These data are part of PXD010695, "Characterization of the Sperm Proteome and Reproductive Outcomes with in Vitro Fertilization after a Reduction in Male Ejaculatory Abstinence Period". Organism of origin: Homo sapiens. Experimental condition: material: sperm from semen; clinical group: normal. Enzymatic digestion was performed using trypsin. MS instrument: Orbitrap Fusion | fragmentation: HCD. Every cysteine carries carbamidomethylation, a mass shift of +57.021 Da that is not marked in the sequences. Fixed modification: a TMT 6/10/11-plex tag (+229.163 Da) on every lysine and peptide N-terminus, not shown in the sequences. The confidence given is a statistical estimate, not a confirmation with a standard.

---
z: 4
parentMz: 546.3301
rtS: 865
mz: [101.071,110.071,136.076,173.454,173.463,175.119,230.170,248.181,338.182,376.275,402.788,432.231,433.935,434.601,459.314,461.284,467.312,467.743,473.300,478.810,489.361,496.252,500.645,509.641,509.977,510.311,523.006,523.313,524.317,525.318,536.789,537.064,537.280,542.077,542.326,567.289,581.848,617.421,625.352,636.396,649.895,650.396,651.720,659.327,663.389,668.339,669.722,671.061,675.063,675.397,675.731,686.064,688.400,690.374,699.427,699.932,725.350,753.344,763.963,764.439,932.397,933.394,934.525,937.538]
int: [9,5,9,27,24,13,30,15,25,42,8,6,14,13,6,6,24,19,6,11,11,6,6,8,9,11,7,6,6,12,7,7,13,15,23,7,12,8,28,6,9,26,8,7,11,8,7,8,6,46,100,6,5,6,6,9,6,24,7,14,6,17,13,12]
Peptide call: KGYNVNDEKAK, firm, 99%
Modifications: only the fixed ones
Theoretical neutral mass: 2181.2929 Da
Precursor mass error: -0.7 ppm
Explained intensity: 23%
Cleavages seen: 6 of 10
Protein match: Brain acid soluble protein 1 (BASP1, P80723)
Taxon: Homo sapiens
Observed mass: 2181.291 Da
Explained peaks: imm(Y) = 136.076, intact tag = 230.170, y1 = 376.275, y3^2 = 402.788, b4^2 = 461.284, y4^2 = 467.312, precursor-17^4 = 542.077, precursor-17^4 iso1 = 542.326, y6^2 = 581.848, b7^2 = 625.352, y8^2 = 688.400